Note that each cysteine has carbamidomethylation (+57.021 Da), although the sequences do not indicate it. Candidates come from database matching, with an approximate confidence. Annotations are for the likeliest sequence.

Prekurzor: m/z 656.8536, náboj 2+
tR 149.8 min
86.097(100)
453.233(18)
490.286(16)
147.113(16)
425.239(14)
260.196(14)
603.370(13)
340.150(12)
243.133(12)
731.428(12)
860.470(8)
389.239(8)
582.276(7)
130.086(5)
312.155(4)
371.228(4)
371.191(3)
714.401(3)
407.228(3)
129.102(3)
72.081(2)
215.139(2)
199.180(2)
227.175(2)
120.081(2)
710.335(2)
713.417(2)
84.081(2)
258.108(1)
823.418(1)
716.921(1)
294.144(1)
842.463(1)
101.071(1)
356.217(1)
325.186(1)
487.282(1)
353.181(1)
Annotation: Imm-K-NH3 = 84.081 | Imm-L/I = 86.097 | Imm-Q = 101.071 | y1-H2O = 129.102 | y1-NH3 = 130.086 | y1 = 147.113 | int LL-CO = 199.180 | int LT = 215.139 | int LL = 227.175 | int LE = 243.133 | int EQ = 258.108 | y2 = 260.196 | a3 = 312.155 | b3 = 340.150 | int LEQ-H2O = 353.181 | int LLE = 356.217 | int LEQ = 371.191 | y3-H2O = 371.228 | y3 = 389.239 | a4 = 425.239 | b4 = 453.233 | y8++ = 487.282 | y4 = 490.286 | b5 = 582.276 | y5 = 603.370 | b6 = 710.335 | y6-H2O = 713.417 | y6-NH3 = 714.401 | y6 = 731.428 | b7 = 823.418 | y7-H2O = 842.463 | y7 = 860.470
ID: [Gln->pyro-Glu]-QDLLEQLTELK - 99%
Modified residues: cyclisation to pyroglutamate on the N-terminus
Chemical formula: C58H97N13O21
Calculated mass: 1311.6922 Da
Explained intensity: 97%
Bond coverage: 8 of 10
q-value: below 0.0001
Source protein: Large subunit ribosomal protein L29 (CNAG_00771, J9VF13)
Residues: 19-29
Species: Cryptococcus neoformans

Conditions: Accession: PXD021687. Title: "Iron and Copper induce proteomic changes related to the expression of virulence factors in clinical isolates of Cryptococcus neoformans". The sample analysed here came from Cryptococcus neoformans VNI. Experimental condition: strain: clinical isolate 2807 (VNI); material: cytoplasmic protein extract of yeast cells; medium: minimal medium. The protease here was trypsin. Data were collected on Q Exactive HF.